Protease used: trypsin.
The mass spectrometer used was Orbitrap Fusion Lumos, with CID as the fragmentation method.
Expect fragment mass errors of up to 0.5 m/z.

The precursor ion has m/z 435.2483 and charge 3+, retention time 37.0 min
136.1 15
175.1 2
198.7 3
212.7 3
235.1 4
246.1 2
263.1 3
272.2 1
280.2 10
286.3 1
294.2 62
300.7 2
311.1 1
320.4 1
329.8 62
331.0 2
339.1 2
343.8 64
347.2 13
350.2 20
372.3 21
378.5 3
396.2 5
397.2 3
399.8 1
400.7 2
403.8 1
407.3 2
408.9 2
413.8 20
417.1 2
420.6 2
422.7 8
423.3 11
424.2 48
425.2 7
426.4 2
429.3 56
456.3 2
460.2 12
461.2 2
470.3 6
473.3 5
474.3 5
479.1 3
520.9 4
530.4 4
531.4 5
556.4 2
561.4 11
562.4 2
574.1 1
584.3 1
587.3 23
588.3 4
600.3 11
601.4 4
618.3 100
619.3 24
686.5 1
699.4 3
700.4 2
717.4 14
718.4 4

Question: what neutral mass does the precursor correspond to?
The m/z less the proton mass (1.00728), all multiplied by 3, is 1302.723 Da.

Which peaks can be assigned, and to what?
347.2 (y3 +TAR); 460.2 (y4 +L); 561.4 (y5 +T); 618.3 (y6 +G); 717.4 (y7 +V); 424.2 (b2 +[TMT6plex]-GH); 212.7 (b2 2+); 587.3 (b3 +Y); 294.2 (b3 2+); 343.8 (b4 2+ +V); 372.3 (b5 2+ +G); 422.7 (b6 2+ +T); 600.3 (y6-H2O); 699.4 (y7-H2O); 350.2 (y7-H2O 2+); 413.8 (b6-H2O 2+); 396.2 (a2); 429.3 (prec-H2O 3+); 136.1 (imm. Y); 425.2 (b2 isotope); 461.2 (y4 isotope); 562.4 (y5 isotope); 588.3 (b3 isotope); 601.4 (y6-H2O isotope); 619.3 (y6 isotope); 700.4 (y7-H2O isotope); 718.4 (y7 isotope)

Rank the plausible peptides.
[TMT6plex]-GHYVGTLTAR, very high

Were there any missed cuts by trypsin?
None present.